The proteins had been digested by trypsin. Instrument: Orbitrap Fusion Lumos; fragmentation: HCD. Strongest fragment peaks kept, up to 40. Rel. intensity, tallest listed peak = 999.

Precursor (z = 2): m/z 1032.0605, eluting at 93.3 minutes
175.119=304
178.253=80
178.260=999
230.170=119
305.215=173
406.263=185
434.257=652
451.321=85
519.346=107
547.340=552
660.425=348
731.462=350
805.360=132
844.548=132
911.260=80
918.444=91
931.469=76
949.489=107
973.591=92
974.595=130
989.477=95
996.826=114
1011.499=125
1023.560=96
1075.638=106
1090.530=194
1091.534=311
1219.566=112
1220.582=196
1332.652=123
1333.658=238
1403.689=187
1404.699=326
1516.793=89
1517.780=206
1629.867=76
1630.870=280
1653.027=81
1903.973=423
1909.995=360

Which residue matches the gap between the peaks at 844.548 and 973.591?
Difference 129.043, in line with glutamate (E) (residue mass 129.043).

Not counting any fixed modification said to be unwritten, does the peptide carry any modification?
Yes, the peptide bears a TMTpro tag on the N-terminus and carbamidomethylation on C13.

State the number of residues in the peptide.
Its length is 16 residues.

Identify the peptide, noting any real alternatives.
[+304.2071]-ELLALETALGGQC[+57.0215]VER
Assignment confidence: 99%

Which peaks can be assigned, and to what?
175.119,y1+
305.215,cleaved tag
406.263,a1+
434.257,b1+
519.346,a2+
547.340,b2+
660.425,b3+
731.462,b4+
805.360,y7+
844.548,b5+
918.444,y8+
973.591,b6+
989.477,y9+
1023.560,parent-NH3++
1090.530,y10+
1219.566,y11+
1332.652,y12+
1403.689,y13+
1516.793,y14+
1629.867,y15+

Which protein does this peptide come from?
Telethonin (Tcap, O70548), residues 115 to 130; number of other genes with the same peptide: 1.

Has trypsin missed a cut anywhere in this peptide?
Zero.